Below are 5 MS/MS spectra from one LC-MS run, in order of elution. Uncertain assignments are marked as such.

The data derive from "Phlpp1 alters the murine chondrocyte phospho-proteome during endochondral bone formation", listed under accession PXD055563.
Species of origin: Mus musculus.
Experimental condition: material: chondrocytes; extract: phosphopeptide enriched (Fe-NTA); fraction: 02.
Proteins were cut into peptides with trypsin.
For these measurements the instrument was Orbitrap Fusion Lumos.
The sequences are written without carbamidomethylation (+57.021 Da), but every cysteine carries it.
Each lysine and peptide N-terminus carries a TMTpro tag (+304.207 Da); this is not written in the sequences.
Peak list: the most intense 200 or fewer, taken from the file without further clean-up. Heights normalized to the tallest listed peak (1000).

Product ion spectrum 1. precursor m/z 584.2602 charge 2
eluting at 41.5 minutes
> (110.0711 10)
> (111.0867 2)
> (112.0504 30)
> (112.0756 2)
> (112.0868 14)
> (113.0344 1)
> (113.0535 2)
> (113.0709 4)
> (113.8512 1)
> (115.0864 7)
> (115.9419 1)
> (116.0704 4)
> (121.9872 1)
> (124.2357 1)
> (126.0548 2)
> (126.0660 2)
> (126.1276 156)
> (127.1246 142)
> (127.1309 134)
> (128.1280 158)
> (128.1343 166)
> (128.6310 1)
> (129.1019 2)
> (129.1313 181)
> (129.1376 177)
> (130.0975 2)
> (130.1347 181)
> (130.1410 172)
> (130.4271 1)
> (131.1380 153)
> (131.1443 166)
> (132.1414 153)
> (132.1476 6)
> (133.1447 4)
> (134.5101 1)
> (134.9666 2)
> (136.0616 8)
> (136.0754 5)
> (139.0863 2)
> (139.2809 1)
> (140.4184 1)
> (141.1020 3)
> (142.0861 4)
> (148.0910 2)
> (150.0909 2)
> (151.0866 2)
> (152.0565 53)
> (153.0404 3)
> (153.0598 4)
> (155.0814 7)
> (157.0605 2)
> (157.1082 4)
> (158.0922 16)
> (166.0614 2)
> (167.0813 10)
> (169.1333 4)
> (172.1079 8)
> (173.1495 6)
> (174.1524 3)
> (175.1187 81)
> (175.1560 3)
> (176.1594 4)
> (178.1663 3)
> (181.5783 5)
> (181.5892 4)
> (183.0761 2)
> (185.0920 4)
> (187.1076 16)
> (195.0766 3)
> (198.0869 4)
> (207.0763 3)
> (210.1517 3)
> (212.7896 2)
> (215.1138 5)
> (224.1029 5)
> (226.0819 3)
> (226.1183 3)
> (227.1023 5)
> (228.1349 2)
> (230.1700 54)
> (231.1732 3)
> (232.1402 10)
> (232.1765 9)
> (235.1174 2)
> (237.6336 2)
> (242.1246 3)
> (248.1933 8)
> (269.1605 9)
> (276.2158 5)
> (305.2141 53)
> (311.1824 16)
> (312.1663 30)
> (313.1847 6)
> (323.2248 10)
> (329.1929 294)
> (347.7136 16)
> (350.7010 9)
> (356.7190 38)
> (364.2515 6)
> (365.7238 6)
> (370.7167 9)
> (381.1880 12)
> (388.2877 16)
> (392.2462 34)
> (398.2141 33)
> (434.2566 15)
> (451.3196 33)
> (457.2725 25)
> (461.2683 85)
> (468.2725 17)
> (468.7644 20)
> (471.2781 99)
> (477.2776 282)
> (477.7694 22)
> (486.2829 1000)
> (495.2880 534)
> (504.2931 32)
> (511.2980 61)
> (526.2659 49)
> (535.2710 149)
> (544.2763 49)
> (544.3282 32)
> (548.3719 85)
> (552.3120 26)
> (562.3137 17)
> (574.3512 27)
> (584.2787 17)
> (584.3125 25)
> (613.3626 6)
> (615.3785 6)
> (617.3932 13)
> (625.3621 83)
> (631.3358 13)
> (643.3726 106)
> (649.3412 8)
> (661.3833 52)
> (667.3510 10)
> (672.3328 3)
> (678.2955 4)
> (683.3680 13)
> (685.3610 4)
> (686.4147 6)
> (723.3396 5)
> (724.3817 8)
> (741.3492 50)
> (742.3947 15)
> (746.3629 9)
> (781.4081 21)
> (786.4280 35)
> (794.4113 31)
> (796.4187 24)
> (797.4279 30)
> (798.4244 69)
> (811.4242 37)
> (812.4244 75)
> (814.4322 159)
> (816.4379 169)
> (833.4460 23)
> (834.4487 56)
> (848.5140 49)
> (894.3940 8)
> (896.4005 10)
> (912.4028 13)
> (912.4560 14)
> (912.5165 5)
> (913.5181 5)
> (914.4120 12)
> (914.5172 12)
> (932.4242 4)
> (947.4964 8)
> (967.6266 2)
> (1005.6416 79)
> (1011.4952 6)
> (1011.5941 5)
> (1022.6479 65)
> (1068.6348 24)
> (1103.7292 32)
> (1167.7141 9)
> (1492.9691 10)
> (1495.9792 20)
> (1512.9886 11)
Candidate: SS(ph)LS(ph)PGR
Posterior probability: 0.50
Other possibilities: SS(ph)IS(ph)PGR 0.50
Fragment ions (first sequence): imm(R-NH3) = 112.0868, reporter = 126.1276, reporter = 127.1246, reporter = 127.1309, reporter = 128.1280, reporter = 128.1343, reporter = 129.1313, reporter = 129.1376, reporter = 130.1347, reporter = 130.1410, reporter = 131.1380, reporter = 131.1443, reporter = 132.1414, reporter = 132.1476, reporter = 133.1447, y1-H2O = 157.1082, y1-NH3 = 158.0922, y1 = 175.1187, y2-NH3 = 215.1138, y2 = 232.1402, intact tag = 305.2141, y3-H2O = 311.1824, y3-NH3 = 312.1663, y3 = 329.1929, a1 = 364.2515, b1 = 392.2462, y4-H3PO4 = 398.2141, b2-H3PO4 = 461.2683, y5-H3PO4 = 511.2980, prec-H3PO4(2+) = 535.2710, b3-H3PO4 = 574.3512, b3 = 672.3328, y6-H3PO4 = 678.2955, b4-H3PO4 = 741.3492

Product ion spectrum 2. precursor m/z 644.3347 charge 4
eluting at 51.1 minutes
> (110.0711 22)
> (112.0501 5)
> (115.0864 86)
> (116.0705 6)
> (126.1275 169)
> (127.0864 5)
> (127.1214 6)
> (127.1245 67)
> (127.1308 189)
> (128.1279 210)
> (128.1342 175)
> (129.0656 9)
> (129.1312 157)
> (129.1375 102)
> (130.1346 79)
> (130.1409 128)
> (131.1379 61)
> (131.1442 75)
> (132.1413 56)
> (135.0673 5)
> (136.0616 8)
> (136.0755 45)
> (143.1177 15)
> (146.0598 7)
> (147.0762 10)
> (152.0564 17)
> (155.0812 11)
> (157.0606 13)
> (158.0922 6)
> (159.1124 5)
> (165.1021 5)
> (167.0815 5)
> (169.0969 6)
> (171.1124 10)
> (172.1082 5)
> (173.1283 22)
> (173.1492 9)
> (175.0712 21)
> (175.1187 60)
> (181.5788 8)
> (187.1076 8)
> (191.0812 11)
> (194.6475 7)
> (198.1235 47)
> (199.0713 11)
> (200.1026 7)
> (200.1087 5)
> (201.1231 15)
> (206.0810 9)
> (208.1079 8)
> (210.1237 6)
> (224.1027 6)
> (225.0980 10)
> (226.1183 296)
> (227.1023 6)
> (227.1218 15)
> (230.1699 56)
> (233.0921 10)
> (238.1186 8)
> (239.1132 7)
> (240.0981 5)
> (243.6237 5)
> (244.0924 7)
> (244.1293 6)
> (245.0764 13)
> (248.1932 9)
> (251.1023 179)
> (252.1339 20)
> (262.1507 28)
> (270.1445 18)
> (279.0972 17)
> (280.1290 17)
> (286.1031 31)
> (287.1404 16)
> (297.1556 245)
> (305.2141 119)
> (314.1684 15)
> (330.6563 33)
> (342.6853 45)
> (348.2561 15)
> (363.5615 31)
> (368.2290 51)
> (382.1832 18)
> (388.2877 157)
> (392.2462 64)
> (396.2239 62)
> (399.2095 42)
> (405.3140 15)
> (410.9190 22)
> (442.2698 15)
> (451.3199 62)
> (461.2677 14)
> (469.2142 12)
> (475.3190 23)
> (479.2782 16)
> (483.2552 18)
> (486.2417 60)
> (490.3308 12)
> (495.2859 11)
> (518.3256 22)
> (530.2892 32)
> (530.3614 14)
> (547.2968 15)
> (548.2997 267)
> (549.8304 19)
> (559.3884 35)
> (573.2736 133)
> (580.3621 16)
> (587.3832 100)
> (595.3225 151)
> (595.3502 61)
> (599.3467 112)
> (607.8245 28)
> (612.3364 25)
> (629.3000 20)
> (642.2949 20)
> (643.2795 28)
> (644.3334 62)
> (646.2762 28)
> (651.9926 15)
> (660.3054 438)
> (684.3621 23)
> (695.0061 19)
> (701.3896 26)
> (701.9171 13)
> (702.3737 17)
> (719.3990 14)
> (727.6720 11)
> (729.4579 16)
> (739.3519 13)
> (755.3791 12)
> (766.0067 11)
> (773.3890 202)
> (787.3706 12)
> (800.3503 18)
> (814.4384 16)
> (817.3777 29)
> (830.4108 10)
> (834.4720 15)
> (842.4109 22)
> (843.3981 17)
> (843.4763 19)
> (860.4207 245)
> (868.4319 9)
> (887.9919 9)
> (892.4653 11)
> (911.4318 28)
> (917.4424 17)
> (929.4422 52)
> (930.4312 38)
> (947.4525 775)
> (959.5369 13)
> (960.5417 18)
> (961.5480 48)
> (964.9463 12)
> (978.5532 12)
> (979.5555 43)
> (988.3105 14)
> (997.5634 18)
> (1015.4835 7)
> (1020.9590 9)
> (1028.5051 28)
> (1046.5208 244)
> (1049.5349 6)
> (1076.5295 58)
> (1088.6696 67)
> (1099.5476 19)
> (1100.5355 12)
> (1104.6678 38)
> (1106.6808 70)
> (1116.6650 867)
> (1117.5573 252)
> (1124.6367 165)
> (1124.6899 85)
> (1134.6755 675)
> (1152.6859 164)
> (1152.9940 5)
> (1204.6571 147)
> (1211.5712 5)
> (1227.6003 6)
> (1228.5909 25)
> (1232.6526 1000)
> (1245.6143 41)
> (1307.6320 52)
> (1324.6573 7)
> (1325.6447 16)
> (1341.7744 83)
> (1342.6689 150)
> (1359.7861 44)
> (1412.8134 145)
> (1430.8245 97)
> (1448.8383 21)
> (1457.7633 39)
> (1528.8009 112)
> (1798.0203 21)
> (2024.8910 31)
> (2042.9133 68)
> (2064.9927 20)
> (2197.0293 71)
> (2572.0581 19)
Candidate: SSS(ph)PGKPQAVSSLSSSHSR
Posterior probability: 0.65
Other possibilities: SS(ph)SPGKPQAVSSLSSSHSR 0.35
Fragment ions (first sequence): imm(H) = 110.0711, reporter = 126.1275, int. PG-CO = 127.0864, reporter = 127.1214, reporter = 127.1245, reporter = 127.1308, reporter = 128.1279, reporter = 128.1342, reporter = 129.1312, reporter = 129.1375, reporter = 130.1346, reporter = 130.1409, reporter = 131.1379, reporter = 131.1442, reporter = 132.1413, int. AV-CO = 143.1177, int. SS-CO = 147.0762, int. PG = 155.0812, int. SS-H2O = 157.0606, y1-NH3 = 158.0922, int. VS-CO = 159.1124, int. VS-H2O = 169.0969, int. AV = 171.1124, int. QA-CO = 172.1082, int. SL-CO = 173.1283, int. SS = 175.0712, y1 = 175.1187, int. VS = 187.1076, int. PQ-CO = 198.1235, int. QA = 200.1026, y3(2+) = 200.1087, int. SL = 201.1231, int. SH = 225.0980, int. PQ = 226.1183, int. PQ+i = 227.1218, y4(2+) = 243.6237, y2 = 262.1507, y5(2+) = 287.1404, int. PQA = 297.1556, intact tag = 305.2141, y6(2+) = 330.6563, y3-NH3 = 382.1832, b1 = 392.2462, int. PQAV = 396.2239, y3 = 399.2095, b2-H2O = 461.2677, y4-NH3 = 469.2142, b2 = 479.2782, int. PQAVS = 483.2552, y4 = 486.2417, int. GK = 490.3308, int. KP = 530.3614, b3-H3PO4 = 548.2997, y5 = 573.2736, int. PGK = 587.3832, b6-H2O(2+) = 607.8245, y6-H2O = 642.2949, prec(4+) = 644.3334, b3 = 646.2762, y6 = 660.3054, b5-H3PO4 = 702.3737, int. KPQA = 729.4579, y7-H2O = 755.3791, y7 = 773.3890, b5 = 800.3503, b10(2+) = 814.4384, y8-H2O = 842.4109, y8-NH3 = 843.3981, y8 = 860.4207, y14(2+) = 887.9919, b12-H2O(2+) = 892.4653, y9-H2O = 929.4422, y9-NH3 = 930.4312, y9 = 947.4525, y10-H2O = 1028.5051, y10 = 1046.5208, y11-H2O = 1099.5476, y11-NH3 = 1100.5355, y11 = 1117.5573, b6-H3PO4 = 1134.6755, a6 = 1204.6571, y12-H2O = 1227.6003, y12-NH3 = 1228.5909, b6 = 1232.6526, y12 = 1245.6143, y13-H2O = 1324.6573, y13-NH3 = 1325.6447, y13 = 1342.6689, b8-H3PO4 = 1359.7861, b9-H3PO4 = 1430.8245, b8 = 1457.7633, b9 = 1528.8009

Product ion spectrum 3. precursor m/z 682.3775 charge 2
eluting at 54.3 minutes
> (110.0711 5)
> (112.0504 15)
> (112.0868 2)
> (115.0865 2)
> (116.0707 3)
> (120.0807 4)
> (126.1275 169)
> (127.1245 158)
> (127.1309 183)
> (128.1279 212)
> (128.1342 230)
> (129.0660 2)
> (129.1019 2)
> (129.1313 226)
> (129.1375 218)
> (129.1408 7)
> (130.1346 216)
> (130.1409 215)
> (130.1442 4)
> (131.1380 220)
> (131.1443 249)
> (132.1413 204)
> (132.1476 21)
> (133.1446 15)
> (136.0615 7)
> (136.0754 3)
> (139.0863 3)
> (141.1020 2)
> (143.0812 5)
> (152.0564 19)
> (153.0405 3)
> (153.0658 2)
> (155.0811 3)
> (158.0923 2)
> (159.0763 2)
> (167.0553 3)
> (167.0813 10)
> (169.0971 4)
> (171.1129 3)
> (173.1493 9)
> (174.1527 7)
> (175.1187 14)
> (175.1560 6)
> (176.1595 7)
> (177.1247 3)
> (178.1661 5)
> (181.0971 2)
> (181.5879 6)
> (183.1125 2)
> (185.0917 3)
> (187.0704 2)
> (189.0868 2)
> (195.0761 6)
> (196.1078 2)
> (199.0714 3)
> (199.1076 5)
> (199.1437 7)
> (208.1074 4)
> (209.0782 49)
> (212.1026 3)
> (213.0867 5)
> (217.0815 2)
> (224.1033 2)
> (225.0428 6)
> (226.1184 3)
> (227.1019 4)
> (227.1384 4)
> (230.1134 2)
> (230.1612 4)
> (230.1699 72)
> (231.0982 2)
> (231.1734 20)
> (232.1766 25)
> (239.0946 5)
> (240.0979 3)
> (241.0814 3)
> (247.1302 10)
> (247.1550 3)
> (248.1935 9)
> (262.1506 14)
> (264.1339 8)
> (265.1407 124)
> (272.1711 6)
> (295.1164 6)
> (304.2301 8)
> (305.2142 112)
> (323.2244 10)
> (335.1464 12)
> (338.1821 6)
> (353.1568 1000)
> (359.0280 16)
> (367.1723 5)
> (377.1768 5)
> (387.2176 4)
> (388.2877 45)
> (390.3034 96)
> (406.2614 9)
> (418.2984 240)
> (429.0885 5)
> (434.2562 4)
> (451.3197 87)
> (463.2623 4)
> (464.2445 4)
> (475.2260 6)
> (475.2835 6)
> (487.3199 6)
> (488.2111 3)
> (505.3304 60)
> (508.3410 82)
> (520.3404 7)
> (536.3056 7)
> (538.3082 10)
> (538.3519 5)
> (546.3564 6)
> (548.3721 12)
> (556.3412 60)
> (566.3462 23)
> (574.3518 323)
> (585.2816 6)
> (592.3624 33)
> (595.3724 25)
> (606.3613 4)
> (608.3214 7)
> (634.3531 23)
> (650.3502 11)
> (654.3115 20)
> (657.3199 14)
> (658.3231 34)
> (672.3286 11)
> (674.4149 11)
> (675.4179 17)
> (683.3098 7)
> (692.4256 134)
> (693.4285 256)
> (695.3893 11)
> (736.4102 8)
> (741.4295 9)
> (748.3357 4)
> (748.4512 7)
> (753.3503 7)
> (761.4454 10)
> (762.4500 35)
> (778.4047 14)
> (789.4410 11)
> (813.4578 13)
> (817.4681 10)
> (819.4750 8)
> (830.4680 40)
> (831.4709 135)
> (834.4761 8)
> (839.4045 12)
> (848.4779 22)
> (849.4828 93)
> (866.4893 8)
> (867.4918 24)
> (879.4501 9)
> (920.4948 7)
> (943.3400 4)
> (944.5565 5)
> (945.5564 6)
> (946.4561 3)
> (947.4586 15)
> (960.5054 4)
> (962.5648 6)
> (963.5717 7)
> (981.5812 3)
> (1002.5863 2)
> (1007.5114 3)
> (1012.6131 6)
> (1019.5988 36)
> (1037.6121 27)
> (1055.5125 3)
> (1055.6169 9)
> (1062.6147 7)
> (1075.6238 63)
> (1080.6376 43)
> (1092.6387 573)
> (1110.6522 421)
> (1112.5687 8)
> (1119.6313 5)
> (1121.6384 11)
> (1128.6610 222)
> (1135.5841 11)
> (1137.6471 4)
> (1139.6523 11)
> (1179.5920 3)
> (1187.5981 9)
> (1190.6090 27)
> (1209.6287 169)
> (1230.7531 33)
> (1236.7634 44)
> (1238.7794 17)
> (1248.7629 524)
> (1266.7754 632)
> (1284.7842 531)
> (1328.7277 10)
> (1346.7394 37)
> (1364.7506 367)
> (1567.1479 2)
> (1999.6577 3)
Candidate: ISS(ph)PSGK
Posterior probability: 0.99
Modifications: phosphorylation on S3
Calculated mass: 1362.7405 Da
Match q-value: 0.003
Stretches of unproven order: none
Fragment ions: reporter = 126.1275, reporter = 127.1245, reporter = 127.1309, reporter = 128.1279, reporter = 128.1342, reporter = 129.1313, reporter = 129.1375, reporter = 129.1408, reporter = 130.1346, reporter = 130.1409, reporter = 130.1442, reporter = 131.1380, reporter = 131.1443, reporter = 132.1413, reporter = 132.1476, reporter = 133.1446, intact tag = 305.2142, a1 = 390.3034, b1 = 418.2984, y1 = 451.3197, b2-H2O = 487.3199, b2 = 505.3304, y2 = 508.3410, b3-H3PO4 = 574.3518, y3 = 595.3724, b3-H2O = 654.3115, b3 = 672.3286, y4-H2O = 674.4149, y4 = 692.4256, y5-H3PO4 = 761.4454, y6-H3PO4 = 848.4779, y6 = 946.4561

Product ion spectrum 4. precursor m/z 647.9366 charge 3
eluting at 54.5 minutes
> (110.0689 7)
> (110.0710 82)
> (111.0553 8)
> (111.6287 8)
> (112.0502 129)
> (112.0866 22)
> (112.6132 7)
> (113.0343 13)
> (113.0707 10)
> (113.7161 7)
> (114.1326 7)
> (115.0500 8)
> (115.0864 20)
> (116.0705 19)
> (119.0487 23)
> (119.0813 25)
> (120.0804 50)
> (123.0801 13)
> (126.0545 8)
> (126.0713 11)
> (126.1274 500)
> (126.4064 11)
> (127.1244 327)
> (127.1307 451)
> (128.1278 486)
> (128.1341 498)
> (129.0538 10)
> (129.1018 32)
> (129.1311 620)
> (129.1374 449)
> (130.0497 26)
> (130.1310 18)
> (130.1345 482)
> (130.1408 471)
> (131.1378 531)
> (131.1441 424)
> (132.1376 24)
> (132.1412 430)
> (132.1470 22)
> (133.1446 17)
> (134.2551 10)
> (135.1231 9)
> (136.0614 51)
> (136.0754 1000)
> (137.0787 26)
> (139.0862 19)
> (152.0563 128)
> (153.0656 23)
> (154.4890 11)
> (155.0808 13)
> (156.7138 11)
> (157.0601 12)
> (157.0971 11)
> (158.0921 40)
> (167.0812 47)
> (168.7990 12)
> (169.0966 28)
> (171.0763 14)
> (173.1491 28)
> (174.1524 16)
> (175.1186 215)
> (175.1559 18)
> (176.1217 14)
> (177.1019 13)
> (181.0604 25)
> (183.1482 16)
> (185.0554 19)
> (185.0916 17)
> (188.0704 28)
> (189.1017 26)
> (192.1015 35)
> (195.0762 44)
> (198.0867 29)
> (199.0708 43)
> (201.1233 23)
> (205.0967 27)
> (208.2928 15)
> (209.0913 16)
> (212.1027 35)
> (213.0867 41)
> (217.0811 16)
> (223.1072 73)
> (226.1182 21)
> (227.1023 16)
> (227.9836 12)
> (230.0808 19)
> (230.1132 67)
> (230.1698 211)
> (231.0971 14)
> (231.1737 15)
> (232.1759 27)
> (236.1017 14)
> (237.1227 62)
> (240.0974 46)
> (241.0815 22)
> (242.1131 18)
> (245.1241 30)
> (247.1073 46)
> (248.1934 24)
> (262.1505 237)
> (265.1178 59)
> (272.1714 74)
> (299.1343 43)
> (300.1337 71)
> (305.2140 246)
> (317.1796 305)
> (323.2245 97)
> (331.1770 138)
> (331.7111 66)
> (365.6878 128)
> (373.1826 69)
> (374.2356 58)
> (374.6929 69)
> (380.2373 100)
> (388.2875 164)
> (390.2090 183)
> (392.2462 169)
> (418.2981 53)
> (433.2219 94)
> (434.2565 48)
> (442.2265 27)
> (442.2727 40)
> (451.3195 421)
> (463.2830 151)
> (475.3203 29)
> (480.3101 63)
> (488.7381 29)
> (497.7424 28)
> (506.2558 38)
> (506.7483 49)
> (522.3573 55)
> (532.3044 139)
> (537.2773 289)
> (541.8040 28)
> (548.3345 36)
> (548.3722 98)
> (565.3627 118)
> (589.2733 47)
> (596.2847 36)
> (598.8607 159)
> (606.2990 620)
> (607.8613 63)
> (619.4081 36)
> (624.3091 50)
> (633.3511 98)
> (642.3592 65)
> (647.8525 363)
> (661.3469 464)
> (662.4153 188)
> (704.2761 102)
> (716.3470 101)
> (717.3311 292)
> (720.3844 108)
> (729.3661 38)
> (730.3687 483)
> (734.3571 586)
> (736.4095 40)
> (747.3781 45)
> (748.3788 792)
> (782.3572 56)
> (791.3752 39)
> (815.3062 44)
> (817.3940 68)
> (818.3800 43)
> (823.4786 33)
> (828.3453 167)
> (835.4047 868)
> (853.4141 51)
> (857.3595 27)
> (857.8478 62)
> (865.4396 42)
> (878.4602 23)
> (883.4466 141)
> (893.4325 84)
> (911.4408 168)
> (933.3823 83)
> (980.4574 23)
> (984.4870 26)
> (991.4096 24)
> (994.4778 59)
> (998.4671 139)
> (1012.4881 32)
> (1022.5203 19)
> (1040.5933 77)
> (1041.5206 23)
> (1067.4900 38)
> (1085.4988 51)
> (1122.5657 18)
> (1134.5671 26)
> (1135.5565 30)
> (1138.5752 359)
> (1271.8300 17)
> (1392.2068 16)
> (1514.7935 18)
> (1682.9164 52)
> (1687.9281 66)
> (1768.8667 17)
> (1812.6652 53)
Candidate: SAS(ph)ESYTQS(ph)FQSR
Posterior probability: 0.99
Modifications: phosphorylation on S3 and phosphorylation on S9
Calculated mass: 1940.7879 Da
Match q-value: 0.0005
Stretches of unproven order: S3-Y6, T7-Q8
Fragment ions: imm(R-NH3) = 112.0866, imm(F) = 120.0804, reporter = 126.1274, reporter = 127.1244, reporter = 127.1307, reporter = 128.1278, reporter = 128.1341, reporter = 129.1311, reporter = 129.1374, reporter = 130.1310, reporter = 130.1345, reporter = 130.1408, reporter = 131.1378, reporter = 131.1441, reporter = 132.1376, reporter = 132.1412, reporter = 132.1470, reporter = 133.1446, imm(Y) = 136.0754, imm(Y)+i = 137.0787, y1-NH3 = 158.0921, y1 = 175.1186, y1+i = 176.1217, int. ES-H2O = 199.0708, int. TQ-H2O = 212.1027, int. ES = 217.0811, int. TQ = 230.1132, int. YT-CO = 237.1227, y2-NH3 = 245.1241, int. YT-H2O = 247.1073, y2 = 262.1505, int. YT = 265.1178, intact tag = 305.2140, y3-NH3 = 373.1826, y3 = 390.2090, b1 = 392.2462, b2 = 463.2830, b3-H3PO4 = 532.3044, y4 = 537.2773, y5-H3PO4 = 606.2990, b4-H3PO4 = 661.3469, y5 = 704.2761, y6-H3PO4 = 734.3571, b5-H3PO4 = 748.3788, y6-NH3 = 815.3062, b5-H2O = 828.3453, y7-H3PO4 = 835.4047, b6-H3PO4 = 911.4408, y7 = 933.3823, b6-H2O = 991.4096, y8-H3PO4 = 998.4671, b7-H3PO4 = 1012.4881, y9-H3PO4 = 1085.4988

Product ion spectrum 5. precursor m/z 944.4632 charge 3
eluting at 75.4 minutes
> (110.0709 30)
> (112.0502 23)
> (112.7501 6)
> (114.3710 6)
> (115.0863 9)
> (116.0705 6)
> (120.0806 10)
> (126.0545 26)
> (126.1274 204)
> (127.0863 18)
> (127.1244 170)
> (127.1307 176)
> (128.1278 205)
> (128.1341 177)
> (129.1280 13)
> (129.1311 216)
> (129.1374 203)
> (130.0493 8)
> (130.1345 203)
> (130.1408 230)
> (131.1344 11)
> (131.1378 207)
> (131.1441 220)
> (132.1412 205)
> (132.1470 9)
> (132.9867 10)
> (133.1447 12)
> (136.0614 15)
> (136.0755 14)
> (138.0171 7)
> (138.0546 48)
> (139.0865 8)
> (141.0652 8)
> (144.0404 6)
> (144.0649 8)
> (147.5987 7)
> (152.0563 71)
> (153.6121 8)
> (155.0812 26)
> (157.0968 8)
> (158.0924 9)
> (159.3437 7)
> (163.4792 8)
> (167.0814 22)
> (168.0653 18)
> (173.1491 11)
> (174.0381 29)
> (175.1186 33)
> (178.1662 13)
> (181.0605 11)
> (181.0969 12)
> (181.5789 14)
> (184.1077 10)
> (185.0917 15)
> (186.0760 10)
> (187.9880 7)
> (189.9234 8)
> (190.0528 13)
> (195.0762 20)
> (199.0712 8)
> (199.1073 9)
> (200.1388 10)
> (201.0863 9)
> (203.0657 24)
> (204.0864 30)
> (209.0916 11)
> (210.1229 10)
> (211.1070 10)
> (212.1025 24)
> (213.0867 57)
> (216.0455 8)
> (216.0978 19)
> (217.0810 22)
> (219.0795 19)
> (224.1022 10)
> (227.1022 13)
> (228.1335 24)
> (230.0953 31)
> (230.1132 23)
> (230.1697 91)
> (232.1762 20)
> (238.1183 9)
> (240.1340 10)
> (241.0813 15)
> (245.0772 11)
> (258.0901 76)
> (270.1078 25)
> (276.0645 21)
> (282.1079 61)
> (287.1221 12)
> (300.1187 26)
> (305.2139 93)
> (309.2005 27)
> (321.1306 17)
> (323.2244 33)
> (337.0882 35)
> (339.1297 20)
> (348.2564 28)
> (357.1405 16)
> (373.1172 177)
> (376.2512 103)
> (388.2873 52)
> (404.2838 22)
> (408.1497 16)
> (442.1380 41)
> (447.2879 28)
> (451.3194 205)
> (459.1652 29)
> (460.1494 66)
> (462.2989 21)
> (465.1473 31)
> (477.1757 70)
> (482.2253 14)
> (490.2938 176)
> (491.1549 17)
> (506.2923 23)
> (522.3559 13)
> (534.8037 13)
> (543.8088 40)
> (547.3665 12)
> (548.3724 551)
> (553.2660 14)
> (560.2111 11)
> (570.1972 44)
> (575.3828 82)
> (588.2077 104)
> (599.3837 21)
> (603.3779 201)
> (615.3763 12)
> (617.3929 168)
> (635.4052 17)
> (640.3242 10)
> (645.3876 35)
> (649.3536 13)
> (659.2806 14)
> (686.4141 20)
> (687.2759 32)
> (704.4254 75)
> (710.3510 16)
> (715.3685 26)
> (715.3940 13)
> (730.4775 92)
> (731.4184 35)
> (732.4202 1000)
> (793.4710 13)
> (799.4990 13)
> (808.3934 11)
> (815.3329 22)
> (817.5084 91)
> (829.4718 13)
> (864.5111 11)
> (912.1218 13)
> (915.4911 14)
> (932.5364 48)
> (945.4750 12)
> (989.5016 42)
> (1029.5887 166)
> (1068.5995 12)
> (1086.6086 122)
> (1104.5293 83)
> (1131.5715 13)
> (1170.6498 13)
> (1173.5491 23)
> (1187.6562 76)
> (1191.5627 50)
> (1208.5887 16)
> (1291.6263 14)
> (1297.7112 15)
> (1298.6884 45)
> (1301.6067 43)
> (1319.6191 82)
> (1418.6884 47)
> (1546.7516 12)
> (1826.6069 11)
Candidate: ANIEPCDSQVQTGPDSLS(ph)PK
Posterior probability: 0.99
Modifications: phosphorylation on S18
Calculated mass: 2830.3705 Da
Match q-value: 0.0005
Stretches of unproven order: T12-D15, S16-L17
Fragment ions: reporter = 126.1274, int. GP-CO = 127.0863, reporter = 127.1244, reporter = 127.1307, reporter = 128.1278, reporter = 128.1341, reporter = 129.1280, reporter = 129.1311, reporter = 129.1374, reporter = 130.1345, reporter = 130.1408, reporter = 131.1344, reporter = 131.1378, reporter = 131.1441, reporter = 132.1412, reporter = 132.1470, reporter = 133.1447, int. GP = 155.0812, int. PD-CO = 185.0917, int. EP-CO = 199.1073, int. NI-CO = 200.1388, int. DS = 203.0657, int. EP-H2O = 209.0916, int. QT-H2O = 212.1025, int. PD = 213.0867, int. SQ = 216.0978, int. EP = 227.1022, int. NI = 228.1335, int. PC-CO = 230.0953, int. QT = 230.1132, int. PC = 258.0901, int. GPD = 270.1078, int. CD = 276.0645, int. PDS-H2O = 282.1079, int. PDS = 300.1187, intact tag = 305.2139, y3-H3PO4(2+) = 309.2005, a1 = 348.2564, int. GPDS = 357.1405, int. PCD = 373.1172, b1 = 376.2512, y1 = 451.3194, int. PCDS = 460.1494, a2 = 462.2989, b2 = 490.2938, int. CDSQ = 491.1549, y8-H3PO4(2+) = 543.8088, y2 = 548.3724, a3 = 575.3828, int. PCDSQ = 588.2077, b3 = 603.3779, y3-H3PO4 = 617.3929, int. PCDSQV = 687.2759, a4 = 704.4254, y3 = 715.3685, b4-NH3 = 715.3940, y4-H3PO4 = 730.4775, b4 = 732.4202, y5-H3PO4 = 817.5084, b5 = 829.4718, y5 = 915.4911, y6-H3PO4 = 932.5364, b6 = 989.5016, y7-H3PO4 = 1029.5887, y8-H3PO4 = 1086.6086, b7 = 1104.5293, b8-H2O = 1173.5491, y9-H3PO4 = 1187.6562, b8 = 1191.5627, a9 = 1291.6263, b9-H2O = 1301.6067, b9 = 1319.6191, b10 = 1418.6884, b11 = 1546.7516